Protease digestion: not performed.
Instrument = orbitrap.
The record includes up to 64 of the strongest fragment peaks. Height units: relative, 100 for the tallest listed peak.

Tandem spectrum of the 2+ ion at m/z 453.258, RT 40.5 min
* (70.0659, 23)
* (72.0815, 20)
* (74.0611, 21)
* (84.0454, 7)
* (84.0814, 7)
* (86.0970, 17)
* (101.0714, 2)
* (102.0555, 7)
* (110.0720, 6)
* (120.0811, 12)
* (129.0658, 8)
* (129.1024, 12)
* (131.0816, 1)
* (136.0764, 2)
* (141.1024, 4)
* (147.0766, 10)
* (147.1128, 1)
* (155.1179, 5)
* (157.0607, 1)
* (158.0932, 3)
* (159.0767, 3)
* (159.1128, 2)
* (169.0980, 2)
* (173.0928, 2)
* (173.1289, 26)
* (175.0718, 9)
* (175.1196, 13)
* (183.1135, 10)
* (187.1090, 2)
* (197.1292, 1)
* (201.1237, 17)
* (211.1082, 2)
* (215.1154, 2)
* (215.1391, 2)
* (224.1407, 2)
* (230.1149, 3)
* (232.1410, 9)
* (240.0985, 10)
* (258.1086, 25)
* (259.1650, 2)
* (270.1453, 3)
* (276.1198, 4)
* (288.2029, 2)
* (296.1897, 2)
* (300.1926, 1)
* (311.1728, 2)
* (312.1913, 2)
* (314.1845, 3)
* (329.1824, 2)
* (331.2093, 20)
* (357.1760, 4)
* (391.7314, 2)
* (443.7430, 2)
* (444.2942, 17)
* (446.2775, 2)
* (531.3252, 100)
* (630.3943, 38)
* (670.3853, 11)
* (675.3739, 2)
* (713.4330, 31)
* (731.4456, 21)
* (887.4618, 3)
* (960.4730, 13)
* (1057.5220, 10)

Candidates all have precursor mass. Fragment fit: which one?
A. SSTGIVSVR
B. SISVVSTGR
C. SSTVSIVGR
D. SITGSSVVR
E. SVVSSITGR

C fits best. b and y ions that find a matching peak: 5 for A, 3 for B, 9 for C, 2 for D and 4 for E.

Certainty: 0.99
Identified fragments: {"imm(V)": 72.0815, "imm(T)": 74.0611, "imm(L/I)": 86.0970, "a2+": 147.0766, "b2-H2O+": 157.0607, "y1-NH3+": 158.0932, "internal-VS-CO": 159.1128, "internal-VS-H2O": 169.0980, "internal-TV-CO": 173.1289, "b2+": 175.0718, "y1+": 175.1196, "internal-TV-H2O": 183.1135, "internal-VS": 187.1090, "internal-TV": 201.1237, "y2-NH3+": 215.1154, "y2+": 232.1410, "b3-H2O+": 258.1086, "b3+": 276.1198, "internal-VSI": 300.1926, "y3-NH3+": 314.1845, "y3+": 331.2093, "b4-H2O+": 357.1760, "y4+": 444.2942, "y5+": 531.3252, "y6+": 630.3943, "y7-H2O+": 713.4330, "y7+": 731.4456}